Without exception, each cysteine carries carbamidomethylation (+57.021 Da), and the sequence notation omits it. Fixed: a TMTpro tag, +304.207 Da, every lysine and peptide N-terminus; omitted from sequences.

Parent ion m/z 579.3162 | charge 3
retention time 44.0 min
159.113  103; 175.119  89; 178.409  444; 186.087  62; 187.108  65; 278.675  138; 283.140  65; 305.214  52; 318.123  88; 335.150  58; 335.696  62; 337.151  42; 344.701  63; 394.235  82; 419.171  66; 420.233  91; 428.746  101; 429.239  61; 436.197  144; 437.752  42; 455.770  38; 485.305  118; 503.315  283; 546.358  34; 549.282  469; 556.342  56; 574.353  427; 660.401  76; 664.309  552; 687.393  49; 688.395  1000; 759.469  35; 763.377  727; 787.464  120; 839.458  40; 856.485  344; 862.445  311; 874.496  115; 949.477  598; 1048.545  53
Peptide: PTANVSVVDLTCR
Probability correct: 99%
Calculated monoisotopic mass: 1734.9259 Da
Precursor error: +0.5 ppm
Intensity explained: 82%
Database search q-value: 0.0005
Protein match: Glyceraldehyde-3-phosphate dehydrogenase (GAPDH, P04406)
Residues: 236-248
Taxon: Homo sapiens
Order not fixed by the main ion series: P1-T2
Explained peaks: int VS-CO (159.113); y(1) (175.119); int AN (186.087); int VS (187.108); tag ion (305.214); y(2)-NH3 (318.123); y(2) (335.150); y(3)-NH3 (419.171); y(3) (436.197); b(2)-H2O (485.305); b(2) (503.315); a(3) (546.358); y(4) (549.282); b(3)-H2O (556.342); b(3) (574.353); a(4) (660.401); y(5) (664.309); b(4) (688.395); a(5) (759.469); y(6) (763.377); b(5) (787.464); b(6)-H2O (856.485); y(7) (862.445); b(6) (874.496); y(8) (949.477); y(9) (1048.545)

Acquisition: Organism of origin: Homo sapiens. The study asks whether O-acetyl-ADP-ribose, a byproduct of sirtuin deacetylation, and related metabolites bind proteins. HCT116 cell lysates were treated with water or each metabolite, heated over a temperature gradient, and the soluble proteome was quantified in one TMTpro multiplex using a proteome integral solubility (PISA) assay. The runs are basic reversed-phase fractions of that single multiplex. The digesting enzyme was trypsin. MS instrument: Orbitrap Fusion Lumos | fragmentation: HCD.